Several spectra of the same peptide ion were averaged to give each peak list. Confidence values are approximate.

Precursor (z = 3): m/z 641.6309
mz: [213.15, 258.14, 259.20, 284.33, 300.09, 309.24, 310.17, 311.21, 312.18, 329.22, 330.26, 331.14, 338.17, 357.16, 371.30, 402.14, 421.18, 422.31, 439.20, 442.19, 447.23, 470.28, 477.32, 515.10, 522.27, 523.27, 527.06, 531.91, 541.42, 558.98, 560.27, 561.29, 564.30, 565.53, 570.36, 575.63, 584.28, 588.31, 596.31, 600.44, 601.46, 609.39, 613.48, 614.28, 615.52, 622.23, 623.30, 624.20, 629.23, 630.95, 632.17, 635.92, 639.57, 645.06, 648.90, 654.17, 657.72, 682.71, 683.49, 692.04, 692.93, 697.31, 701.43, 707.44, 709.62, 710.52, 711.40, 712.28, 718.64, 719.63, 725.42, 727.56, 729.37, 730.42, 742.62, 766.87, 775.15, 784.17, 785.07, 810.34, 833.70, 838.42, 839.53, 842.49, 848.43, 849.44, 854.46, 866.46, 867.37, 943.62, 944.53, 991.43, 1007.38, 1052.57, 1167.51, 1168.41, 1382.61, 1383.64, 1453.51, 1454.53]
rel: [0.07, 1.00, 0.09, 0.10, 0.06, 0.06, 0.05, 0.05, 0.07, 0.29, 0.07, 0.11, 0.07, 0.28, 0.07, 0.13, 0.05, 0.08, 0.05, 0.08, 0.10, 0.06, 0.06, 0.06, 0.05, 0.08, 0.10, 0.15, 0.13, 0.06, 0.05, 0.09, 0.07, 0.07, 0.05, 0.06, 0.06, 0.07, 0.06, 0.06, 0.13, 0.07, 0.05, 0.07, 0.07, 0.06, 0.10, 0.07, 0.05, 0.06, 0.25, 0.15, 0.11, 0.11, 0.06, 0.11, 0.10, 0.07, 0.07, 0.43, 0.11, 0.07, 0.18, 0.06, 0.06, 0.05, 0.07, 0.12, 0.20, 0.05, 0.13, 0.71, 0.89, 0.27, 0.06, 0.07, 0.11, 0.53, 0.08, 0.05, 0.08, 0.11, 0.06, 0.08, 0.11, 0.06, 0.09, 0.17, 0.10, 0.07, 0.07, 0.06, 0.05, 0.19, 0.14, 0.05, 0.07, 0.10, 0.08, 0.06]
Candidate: GEAVIASQDWHPANHGSF (prob. 99%)
Mods: none; Chemical formula: C85H119N25O27; Monoisotopic mass: 1921.8707 Da; Source protein: Nicotinamidase (pncA, P21369)
Fragment assignments: 447.23 [y4], 561.29 [y5], 632.17 [y6], 729.37 [y7], 866.46 [y8], 1052.57 [y9], 527.06 [y9++], 1167.51 [y10], 584.28 [y10++], 1382.61 [y12], 692.04 [y12++], 727.56 [y13++], 784.17 [y14++], 258.14 [b3], 357.16 [b4], 470.28 [b5], 541.42 [b6], 614.28 [y6-H2O], 711.40 [y7-H2O], 712.28 [y7-NH3], 848.43 [y8-H2O], 854.46 [b9-NH3], 329.22 [a4], 523.27 [b6-H2O or y14+++], 635.92 [precursor-H2O+++], 730.42 [y7 iso1], 867.37 [y8 iso1], 1168.41 [y10 iso1]

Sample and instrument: The sample is from Escherichia coli. How were the ions fragmented? By HCD. Expect fragment mass errors of up to 0.5 m/z.